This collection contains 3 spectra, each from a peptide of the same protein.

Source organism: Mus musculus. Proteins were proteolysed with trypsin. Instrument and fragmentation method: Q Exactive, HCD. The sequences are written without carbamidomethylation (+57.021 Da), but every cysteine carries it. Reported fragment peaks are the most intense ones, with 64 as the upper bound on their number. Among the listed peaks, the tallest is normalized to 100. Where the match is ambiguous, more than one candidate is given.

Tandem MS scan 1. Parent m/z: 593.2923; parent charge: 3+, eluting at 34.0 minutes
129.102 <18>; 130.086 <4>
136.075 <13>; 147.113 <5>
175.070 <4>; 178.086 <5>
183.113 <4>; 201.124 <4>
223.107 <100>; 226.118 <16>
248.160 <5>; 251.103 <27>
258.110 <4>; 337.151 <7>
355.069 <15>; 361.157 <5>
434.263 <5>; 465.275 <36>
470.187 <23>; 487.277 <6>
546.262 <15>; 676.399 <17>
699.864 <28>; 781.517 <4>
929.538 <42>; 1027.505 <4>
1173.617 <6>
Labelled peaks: 147.11 is y1; 248.16 is y2; 434.26 is y4; 676.40 is y5; 929.54 is y8; 465.28 is y8 2+; 1173.62 is y10; 699.86 is y12 2+; 251.10 is b2; 129.10 is y1-H2O; 130.09 is y1-NH3; 223.11 is a2; 183.11 is internal VT-H2O; 201.12 is internal VT; 226.12 is internal PQ; 258.11 is internal QE; 470.19 is internal PQED; 136.08 is imm Y
Best hit: SYEPQEDPGVK(+114.04)SVTK (prob. 99%)

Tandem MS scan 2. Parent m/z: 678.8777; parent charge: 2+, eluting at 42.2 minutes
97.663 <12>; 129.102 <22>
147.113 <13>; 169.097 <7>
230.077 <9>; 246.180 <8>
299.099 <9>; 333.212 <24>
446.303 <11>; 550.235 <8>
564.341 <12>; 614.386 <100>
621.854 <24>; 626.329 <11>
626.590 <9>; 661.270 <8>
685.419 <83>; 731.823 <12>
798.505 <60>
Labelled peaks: 147.11 is y1; 246.18 is y2; 333.21 is y3; 446.30 is y4; 614.39 is y6; 685.42 is y7; 798.51 is y8; 564.34 is y10 2+; 230.08 is b2; 129.10 is y1-H2O; 299.10 is b3-H2O; 169.10 is internal AP
Best hit: DNSK(+114.04)LAPALSVK (prob. 99%)

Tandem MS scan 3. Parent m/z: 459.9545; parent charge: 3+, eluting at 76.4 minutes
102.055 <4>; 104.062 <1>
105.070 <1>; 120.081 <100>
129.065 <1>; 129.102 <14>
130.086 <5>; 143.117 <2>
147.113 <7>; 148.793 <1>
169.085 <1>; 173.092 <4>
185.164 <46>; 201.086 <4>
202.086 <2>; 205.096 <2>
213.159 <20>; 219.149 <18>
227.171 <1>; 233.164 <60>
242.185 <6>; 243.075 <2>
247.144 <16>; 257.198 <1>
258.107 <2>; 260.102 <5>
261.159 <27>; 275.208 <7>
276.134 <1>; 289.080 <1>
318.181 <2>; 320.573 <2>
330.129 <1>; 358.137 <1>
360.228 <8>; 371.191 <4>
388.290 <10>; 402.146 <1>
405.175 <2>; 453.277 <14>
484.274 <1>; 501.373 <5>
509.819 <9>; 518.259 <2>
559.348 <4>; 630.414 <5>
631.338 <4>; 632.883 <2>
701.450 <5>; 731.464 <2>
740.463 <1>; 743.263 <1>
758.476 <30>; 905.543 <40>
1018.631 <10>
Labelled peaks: 147.11 is y1; 275.21 is y2; 388.29 is y3; 501.37 is y4; 630.41 is y5; 701.45 is y6; 758.48 is y7; 905.54 is y8; 453.28 is y8 2+; 1018.63 is y9; 509.82 is y9 2+; 559.35 is y10 2+; 632.88 is y11 2+; 261.16 is b2; 360.23 is b3; 129.10 is y1-H2O; 130.09 is y1-NH3; 257.20 is y2-H2O; 740.46 is y7-H2O; 233.16 is a2; 129.07 is internal GA; 173.09 is internal AE-CO; 185.16 is internal VL-CO; 201.09 is internal AE; 205.10 is internal FG; 213.16 is internal VL; 219.15 is internal FV-CO; 242.19 is internal LK; 247.14 is internal FV; 258.11 is internal GAE; 276.13 is internal FGA; 318.18 is internal LFG; 371.19 is internal GAEI; 405.18 is internal FGAE; 102.06 is imm E; 120.08 is imm F
Best hit: LFVLFGAEILKK (prob. 99%)

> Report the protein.
Transaldolase (Taldo1, Q93092).

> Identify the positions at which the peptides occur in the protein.
LFVLFGAEILKK (87-98), SYEPQEDPGVKSVTK (205-219), DNSKLAPALSVK (266-277).

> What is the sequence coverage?
12% of the protein: 39 of 337 residues.